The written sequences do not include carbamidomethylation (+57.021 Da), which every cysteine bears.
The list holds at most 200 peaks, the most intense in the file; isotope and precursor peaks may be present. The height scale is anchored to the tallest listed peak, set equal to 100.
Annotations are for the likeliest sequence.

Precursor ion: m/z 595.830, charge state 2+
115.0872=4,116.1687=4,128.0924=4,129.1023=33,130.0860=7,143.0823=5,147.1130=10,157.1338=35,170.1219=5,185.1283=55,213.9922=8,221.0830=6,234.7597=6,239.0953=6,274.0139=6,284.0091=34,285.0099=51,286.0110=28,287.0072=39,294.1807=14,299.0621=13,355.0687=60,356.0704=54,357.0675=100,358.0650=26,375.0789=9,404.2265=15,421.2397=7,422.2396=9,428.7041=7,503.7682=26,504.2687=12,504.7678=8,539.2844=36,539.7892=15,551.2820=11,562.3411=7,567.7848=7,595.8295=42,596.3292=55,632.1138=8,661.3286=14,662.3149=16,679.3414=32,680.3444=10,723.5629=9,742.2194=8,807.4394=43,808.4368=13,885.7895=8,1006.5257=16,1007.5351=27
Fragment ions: precursor 2+ 13C 596.33, b2 185.13, y6 807.44, precursor 2+ 595.83, y9 2+ 539.28, a2 157.13, y1-H2O 129.10, y5 679.34, y8 2+ 503.77, y8 1006.53, y5-NH3 662.31, y9 2+ 13C 539.79, y6 2+ 404.23, y2 294.18, y5-H2O 661.33, y6 13C 808.44, y8 2+ 13C 504.27, y4 551.28, y1 147.11, y5 13C 680.34, y3 422.24, y8 2+ 13C2 504.77, y1-NH3 130.09, int AA 143.08, int AA-CO 115.09
Interpretation: IAAQKQEQFK
Confidence: high
Next best: none in contention
Calculated monoisotopic mass: 1189.6455 Da
Matched intensity: 49%
Cleavages seen: 8 of 9
Protein: Beta-1,4-galactosyltransferase 7 (B4GALT7, Q9UBV7)
Position in protein: 271-280
Protein's organism: Homo sapiens
Precursor neutral mass: 1189.645 Da
Stretches of unproven order: A3-Q4

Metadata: This sample is of Homo sapiens origin. For digestion, trypsin was used. Fragmentation: HCD.